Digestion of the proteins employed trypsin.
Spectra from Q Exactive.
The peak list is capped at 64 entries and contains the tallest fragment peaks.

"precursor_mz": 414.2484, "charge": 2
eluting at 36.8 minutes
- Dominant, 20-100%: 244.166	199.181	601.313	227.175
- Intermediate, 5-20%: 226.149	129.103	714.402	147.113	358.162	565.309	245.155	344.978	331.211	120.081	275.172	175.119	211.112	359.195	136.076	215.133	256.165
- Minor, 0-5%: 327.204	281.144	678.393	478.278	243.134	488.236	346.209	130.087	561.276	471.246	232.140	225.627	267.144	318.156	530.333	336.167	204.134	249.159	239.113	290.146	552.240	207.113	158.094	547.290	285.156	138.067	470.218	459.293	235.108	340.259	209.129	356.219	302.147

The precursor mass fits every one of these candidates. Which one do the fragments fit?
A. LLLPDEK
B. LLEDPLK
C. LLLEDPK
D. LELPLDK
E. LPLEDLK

C, sequence LLLEDPK. Totals of matched b and y ions: 6 for A, 6 for B, 8 for C, 4 for D and 2 for E.

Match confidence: 99%
Peak labels: 147.113 y1; 244.166 y2; 359.195 y3; 488.236 y4; 601.313 y5; 714.402 y6; 227.175 b2; 340.259 b3; 129.103 y1-H2O; 130.087 y1-NH3; 470.218 y4-H2O; 199.181 a2; 243.134 internal LE; 356.219 internal LLE; 358.162 internal LED; 471.246 internal LLED
Apparently also in the isolation window: LIAALAAGK (2+, m/z 414.27): 204.134 y2; 275.172 y3; 346.209 y4; 459.293 y5; 530.333 y6